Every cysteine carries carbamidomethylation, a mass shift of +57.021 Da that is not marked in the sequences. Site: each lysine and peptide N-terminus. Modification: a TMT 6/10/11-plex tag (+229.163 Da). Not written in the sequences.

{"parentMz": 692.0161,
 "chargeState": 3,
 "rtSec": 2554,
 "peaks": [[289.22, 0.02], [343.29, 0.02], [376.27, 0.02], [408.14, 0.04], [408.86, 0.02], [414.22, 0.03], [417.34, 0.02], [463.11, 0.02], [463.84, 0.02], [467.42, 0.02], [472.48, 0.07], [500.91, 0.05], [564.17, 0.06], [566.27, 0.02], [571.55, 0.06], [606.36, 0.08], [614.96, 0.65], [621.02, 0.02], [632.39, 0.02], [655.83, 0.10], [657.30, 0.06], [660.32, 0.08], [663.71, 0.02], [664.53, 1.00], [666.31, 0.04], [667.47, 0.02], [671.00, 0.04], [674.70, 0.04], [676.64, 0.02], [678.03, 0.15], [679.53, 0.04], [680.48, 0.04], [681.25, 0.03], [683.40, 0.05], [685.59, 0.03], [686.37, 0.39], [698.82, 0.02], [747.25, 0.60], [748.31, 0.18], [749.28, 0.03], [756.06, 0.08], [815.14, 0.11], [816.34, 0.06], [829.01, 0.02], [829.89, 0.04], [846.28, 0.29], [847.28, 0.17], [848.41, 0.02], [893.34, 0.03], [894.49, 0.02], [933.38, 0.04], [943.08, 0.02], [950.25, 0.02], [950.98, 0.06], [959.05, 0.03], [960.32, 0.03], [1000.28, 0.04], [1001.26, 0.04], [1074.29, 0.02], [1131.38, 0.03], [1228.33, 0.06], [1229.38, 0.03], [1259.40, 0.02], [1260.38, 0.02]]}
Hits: {"ISTTDVPMGQHNFQNR": 0.99}
Modified residues: only the fixed ones | Formula: C85[13C]4H141N26[15N]O28S | Error: +0.0 ppm | Backbone bonds with an ion: 7 of 15 | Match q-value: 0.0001 | From protein: Adenylate cyclase type 2 (Adcy2, Q80TL1) | Location: 522-537 | Taxon: Mus musculus | Neutral mass: 2073.026 Da
Fragment annotation:
y(4): 564.17
y(5) +N: 678.03
y(6) +H: 815.14
y(6)(2+): 408.14
y(8) +GQ: 1000.28
y(10) +PM: 1228.33
y(10)(2+): 614.96
y(11)(2+) +V: 664.53
b(5): 747.25
b(6) +V: 846.28
b(10): 1259.40
b(12)(2+) +HN: 756.06
b(14)(2+) +FQ: 893.34
y(10)-NH3(2+): 606.36
y(11)-NH3(2+): 655.83
b(5) isotope: 748.31
b(6) isotope: 847.28
y(10) isotope: 1229.38
b(10) isotope: 1260.38

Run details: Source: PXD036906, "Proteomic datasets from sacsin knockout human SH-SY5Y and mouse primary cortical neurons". Sample origin: Mus musculus. The proteins had been digested by trypsin. For these spectra the fragmentation method was CID. The fragment scans are low resolution (about ±0.5 m/z).